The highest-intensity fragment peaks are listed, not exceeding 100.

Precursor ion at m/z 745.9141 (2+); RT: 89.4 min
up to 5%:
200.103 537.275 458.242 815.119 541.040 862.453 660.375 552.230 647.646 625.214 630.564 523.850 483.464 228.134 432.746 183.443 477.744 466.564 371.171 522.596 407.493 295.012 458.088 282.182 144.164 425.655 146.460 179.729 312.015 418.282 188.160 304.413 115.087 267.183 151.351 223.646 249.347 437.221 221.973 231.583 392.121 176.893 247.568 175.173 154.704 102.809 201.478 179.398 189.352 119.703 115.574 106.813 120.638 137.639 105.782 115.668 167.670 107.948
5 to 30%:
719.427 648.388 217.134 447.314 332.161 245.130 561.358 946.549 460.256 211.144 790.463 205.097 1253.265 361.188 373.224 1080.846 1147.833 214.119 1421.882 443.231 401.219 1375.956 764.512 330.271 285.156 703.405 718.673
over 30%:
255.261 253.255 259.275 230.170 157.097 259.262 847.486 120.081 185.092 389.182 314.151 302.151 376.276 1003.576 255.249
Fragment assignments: y1 376.28; y2 447.31; y3 561.36; y4 648.39; y5 719.43; y6 790.46; y7 847.49; y8 946.55; y9 1003.58; b2 185.09; b3 332.16; b4 389.18; b3-H2O 314.15; b4-H2O 371.17; a2 157.10; a4 361.19; int. GAA 200.10; int. GVG 214.12; int. VGA 228.13; int. GVGA 285.16; int. PFG 302.15; int. PFGV 401.22; int. PFGVG 458.24; Imm-F 120.08; intact tag 230.17
Best match: SPFGVGVGAASNAK[TMT6plex] (99%)
Chemical formula: C63[13C]4H108N17[15N]O20
Monoisotopic mass: 1489.8092 Da
Precursor mass error: +3.0 ppm
Protein match: Calponin-homology (CH) domain-containing protein (MGAL_10B092334B, A0A8B6CEG0)
Location: 322-335
Organism: Mytilus galloprovincialis
Stretches of unproven order: S1-P2

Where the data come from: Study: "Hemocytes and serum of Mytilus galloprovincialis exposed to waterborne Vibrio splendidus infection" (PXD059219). Organism(s): Mytilus galloprovincialis. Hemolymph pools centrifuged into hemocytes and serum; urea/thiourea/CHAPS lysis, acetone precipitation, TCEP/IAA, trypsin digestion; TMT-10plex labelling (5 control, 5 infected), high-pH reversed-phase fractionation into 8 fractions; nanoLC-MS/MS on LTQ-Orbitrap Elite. Digestion of the proteins employed trypsin. Instrument used: LTQ Orbitrap Elite.